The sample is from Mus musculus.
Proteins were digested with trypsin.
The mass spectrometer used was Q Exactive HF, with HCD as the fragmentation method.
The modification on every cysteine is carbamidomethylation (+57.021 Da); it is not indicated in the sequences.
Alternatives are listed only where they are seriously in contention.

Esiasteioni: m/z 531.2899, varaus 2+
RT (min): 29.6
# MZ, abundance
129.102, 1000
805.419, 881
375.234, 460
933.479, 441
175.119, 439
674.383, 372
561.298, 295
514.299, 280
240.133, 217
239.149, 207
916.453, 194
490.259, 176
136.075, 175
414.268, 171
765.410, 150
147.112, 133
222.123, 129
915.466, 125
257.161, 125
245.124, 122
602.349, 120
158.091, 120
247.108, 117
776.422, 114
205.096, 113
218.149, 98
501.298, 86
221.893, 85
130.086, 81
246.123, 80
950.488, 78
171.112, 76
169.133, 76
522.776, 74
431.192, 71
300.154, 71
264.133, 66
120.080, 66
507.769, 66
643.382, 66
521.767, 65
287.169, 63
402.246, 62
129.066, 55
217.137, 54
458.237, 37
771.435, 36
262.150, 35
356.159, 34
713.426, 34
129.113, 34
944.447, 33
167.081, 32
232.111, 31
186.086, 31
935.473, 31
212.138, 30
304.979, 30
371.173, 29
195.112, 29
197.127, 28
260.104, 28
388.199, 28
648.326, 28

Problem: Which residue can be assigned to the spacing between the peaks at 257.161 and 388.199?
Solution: It works out to 131.038, which fits methionine (M) (residue mass 131.040).

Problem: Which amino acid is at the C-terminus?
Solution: R, arginine.

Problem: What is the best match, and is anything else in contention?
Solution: KQMLADISR [very high]

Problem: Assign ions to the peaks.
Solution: Imm-R 129.113; y1-NH3 158.091; y1 175.119; QM-CO internal 232.111; b2-H2O 239.149; b2-NH3 240.133; y2-NH3 245.124; b2 257.161; QM internal 260.104; y2 262.150; LAD internal 300.154; b3-NH3 371.173; y3 375.234; b3 388.199; MLAD internal 431.192; y8-H2O 2+ 458.237; y4 490.259; parent-NH3 2+ 522.776; y5 561.298; y6 674.383; y7 805.419; y8-H2O 915.466; y8-NH3 916.453; y8 933.479

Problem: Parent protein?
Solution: OTU domain-containing protein 6A (Otud6a, Q6IE21), residues 42 to 50.

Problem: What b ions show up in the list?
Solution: b2 and b3.